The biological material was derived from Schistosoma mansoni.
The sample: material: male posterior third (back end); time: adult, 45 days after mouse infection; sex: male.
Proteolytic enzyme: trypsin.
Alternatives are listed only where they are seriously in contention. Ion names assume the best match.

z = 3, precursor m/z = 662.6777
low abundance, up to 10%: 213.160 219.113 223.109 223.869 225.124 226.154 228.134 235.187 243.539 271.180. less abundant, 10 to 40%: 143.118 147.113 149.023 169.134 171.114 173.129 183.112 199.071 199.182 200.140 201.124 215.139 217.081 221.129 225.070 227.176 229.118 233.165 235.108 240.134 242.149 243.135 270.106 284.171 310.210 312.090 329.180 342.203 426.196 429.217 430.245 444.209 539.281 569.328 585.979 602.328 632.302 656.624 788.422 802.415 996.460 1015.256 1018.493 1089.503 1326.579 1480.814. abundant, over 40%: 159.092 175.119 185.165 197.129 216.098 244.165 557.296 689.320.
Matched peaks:
| m/z | ion |
|---|---|
| 147.11 | y1 |
| 244.17 | y2 |
| 430.25 | y3 |
| 632.30 | y5 |
| 689.32 | y6 |
| 802.42 | y7 |
| 1018.49 | y9 |
| 1089.50 | y10 |
| 216.10 | b2 |
| 329.18 | b3 |
| 444.21 | b4 |
| 557.30 | b5 |
| 226.15 | y2-H2O |
| 199.07 | b2-NH3 |
| 426.20 | b4-H2O |
| 539.28 | b5-H2O |
| 143.12 | int VA-CO |
| 171.11 | int VA |
| 199.18 | int LL-CO |
| 200.14 | int QV-CO |
| 201.12 | int ID-CO |
| 215.14 | int EI-CO |
| 217.08 | int SE |
| 225.12 | int EI-H2O |
| 227.18 | int LL |
| 228.13 | int QV |
| 229.12 | int ID |
| 242.15 | int QI |
| 243.14 | int EI |
| 342.20 | int IDL |
| 159.09 | imm W |
Ranked matches:
1. SQIDLLQVASEIGSDWPK (confidence 99%)
Error: +0.4 ppm
Backbone bonds with an ion: 12 of 17
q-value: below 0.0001
Observed mass: 1985.011 Da